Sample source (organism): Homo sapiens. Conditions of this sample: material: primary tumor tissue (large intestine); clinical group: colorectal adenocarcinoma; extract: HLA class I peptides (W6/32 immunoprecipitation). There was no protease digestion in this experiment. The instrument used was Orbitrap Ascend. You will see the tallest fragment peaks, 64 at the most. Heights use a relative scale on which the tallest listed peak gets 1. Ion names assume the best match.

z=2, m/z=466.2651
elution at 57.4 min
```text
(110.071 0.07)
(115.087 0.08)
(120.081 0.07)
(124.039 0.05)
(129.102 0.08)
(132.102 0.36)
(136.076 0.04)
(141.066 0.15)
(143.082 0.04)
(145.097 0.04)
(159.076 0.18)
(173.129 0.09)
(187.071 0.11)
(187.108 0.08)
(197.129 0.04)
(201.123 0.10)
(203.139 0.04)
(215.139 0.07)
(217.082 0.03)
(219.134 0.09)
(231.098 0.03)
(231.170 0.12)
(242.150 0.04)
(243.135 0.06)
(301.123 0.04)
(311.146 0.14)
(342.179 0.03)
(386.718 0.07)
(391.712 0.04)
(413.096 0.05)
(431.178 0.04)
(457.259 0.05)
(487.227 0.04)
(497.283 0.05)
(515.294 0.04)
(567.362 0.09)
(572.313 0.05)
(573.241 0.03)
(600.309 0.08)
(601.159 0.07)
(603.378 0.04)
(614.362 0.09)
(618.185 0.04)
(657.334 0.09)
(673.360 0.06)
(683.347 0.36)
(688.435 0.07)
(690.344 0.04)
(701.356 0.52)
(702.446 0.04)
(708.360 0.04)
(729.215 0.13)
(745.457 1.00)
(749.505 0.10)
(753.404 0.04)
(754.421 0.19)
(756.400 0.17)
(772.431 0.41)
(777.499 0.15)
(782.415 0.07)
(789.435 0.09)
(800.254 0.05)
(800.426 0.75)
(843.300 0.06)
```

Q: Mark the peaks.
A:
132.102 y1
231.170 y2
688.435 y6
745.457 y7
187.071 b2
487.227 b5
600.309 b6
701.356 b7
800.426 b8
683.347 b7-H2O
342.179 b7-H2O++
782.415 b8-H2O
391.712 b8-H2O++
159.076 a2
572.313 a6
673.360 a7
772.431 a8
457.259 precursor-H2O++
173.129 int. TV-CO
197.129 int. LT-H2O
201.123 int. TV
215.139 int. LT

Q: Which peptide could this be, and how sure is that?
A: GEGSRLTVL (99%)

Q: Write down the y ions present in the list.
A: y1, y2, y6 and y7.

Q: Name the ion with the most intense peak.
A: The peak at m/z 745.457 is the ion y7, which here means the last 7 residues (GSRLTVL), charge 1+.

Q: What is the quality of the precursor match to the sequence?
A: The expected m/z is 466.2640, making the error +2.4 ppm.